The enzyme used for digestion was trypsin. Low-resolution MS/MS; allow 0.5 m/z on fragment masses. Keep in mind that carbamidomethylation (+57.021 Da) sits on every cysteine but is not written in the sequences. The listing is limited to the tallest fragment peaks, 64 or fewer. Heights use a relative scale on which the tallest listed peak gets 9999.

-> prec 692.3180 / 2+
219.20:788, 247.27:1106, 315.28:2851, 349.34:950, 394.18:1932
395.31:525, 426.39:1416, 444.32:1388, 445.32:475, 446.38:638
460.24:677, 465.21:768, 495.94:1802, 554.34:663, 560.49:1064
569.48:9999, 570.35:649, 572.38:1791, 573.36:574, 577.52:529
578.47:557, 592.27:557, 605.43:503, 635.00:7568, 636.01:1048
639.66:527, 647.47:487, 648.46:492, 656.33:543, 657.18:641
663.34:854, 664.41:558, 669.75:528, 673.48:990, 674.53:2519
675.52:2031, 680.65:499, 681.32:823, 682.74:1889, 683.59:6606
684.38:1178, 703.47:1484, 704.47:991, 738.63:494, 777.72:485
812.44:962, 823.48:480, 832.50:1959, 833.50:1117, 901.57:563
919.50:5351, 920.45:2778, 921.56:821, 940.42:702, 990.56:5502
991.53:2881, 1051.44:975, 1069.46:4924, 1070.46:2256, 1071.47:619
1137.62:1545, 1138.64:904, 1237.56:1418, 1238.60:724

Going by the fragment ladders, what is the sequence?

The precursor ion at m/z 692.3180 carries charge 2+, so its neutral mass is 1382.621 Da.

y ions read from the C-terminal end; the starting point is water plus a proton (19.018):
y? 315.28: +296.26 = an unassigned stretch
y? 444.32: +129.04 = E
y? 572.38: +128.06 = K/Q
y? 703.47: +131.09 = M
y? 832.50: +129.03 = E
y? 919.50: +87.00 = S
y? 990.56: +71.06 = A
y? 1137.62: +147.06 = F
Gap from the last y ion to MH+: 246.01 = perhaps D + M, or F + V, or M(+15.99) + V (order unknown)

b series from the N-terminal end, starting value H+ (1.007):
b2 247.27: +246.26 = perhaps D + M, or F + V, or M(+15.99) + V (order unknown)
b3 394.18: +146.91 = F
b4 465.21: +71.03 = A
b6 681.32: +216.11 = perhaps D + T, or E + S (order unknown)
b7 812.44: +131.12 = M
b8 940.42: +127.98 = K/Q
b9 1069.46: +129.04 = E
b11 1237.56: +168.10 = perhaps A + P (order unknown)
From the last b ion to the whole peptide (MH+, less water): 128.06 = K/Q

Sequence with mass gaps: <gap 246.26>FASEM(K/Q)E<gap 168.10>(K/Q).

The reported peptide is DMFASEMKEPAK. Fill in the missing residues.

246.26 = DM (calculated 246.067)
168.10 = PA (calculated 168.090)
Whole peptide: calculated 1382.621 Da, measured 1382.621.

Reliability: secure
Peak labels: a2 at 219.20, b2 at 247.27, y3 at 315.28, b3 at 394.18, b3 M+1 at 395.31, y4-H2O at 426.39, y4 at 444.32, y4 M+1 at 445.32, y8²⁺ at 460.24, b4 at 465.21, y9²⁺ at 495.94, y5-H2O at 554.34, y10-H2O²⁺ at 560.49, y10²⁺ at 569.48, y5 at 572.38, y5 M+1 at 573.36, y11²⁺ at 635.00, b6-H2O at 663.34, b6 at 681.32, prec-H2O²⁺ at 683.59, y6 at 703.47, b7 at 812.44, y7 at 832.50, y7 M+1 at 833.50, y8-H2O at 901.57, y8 at 919.50, y8 M+1 at 920.45, b8 at 940.42, y9 at 990.56, y9 M+1 at 991.53, b9-H2O at 1051.44, b9 at 1069.46, b9 M+1 at 1070.46, y10 at 1137.62, y10 M+1 at 1138.64, b11 at 1237.56, b11 M+1 at 1238.60